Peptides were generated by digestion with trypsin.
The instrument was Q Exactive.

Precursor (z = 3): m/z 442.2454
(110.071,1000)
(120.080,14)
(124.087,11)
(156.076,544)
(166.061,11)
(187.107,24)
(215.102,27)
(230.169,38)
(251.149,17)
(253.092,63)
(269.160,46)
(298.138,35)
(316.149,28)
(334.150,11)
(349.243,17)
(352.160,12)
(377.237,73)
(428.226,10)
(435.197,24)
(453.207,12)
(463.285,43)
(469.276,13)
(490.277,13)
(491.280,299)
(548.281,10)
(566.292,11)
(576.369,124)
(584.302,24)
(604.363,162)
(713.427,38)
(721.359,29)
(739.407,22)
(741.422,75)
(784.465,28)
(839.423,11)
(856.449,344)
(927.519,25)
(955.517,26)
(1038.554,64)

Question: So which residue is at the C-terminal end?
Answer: Histidine [H].

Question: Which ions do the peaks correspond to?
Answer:
156.076,y1
269.160,y2
469.276,y4
584.302,y5
721.359,y6
377.237,b1
491.280,b2
604.363,b3
741.422,b4
856.449,b5
955.517,b6
251.149,y2-H2O
566.292,y5-H2O
839.423,b5-NH3
1038.554,b7-H2O
349.243,a1
463.285,a2
576.369,a3
713.427,a4
927.519,a6
187.107,int DV-CO
215.102,int DV
253.092,int HD
298.138,int DVT-H2O
316.149,int DVT
352.160,int HDV
453.207,int HDVT
110.071,H immonium
120.080,F immonium
230.169,cleaved tag

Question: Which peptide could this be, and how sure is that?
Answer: (tmt)-FNIHDVTLH
Confidence in the match: 99%

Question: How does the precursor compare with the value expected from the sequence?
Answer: Calc. m/z 442.2452, error +0.4 ppm.

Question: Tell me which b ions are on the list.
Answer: b1, b2, b3, b4, b5 and b6.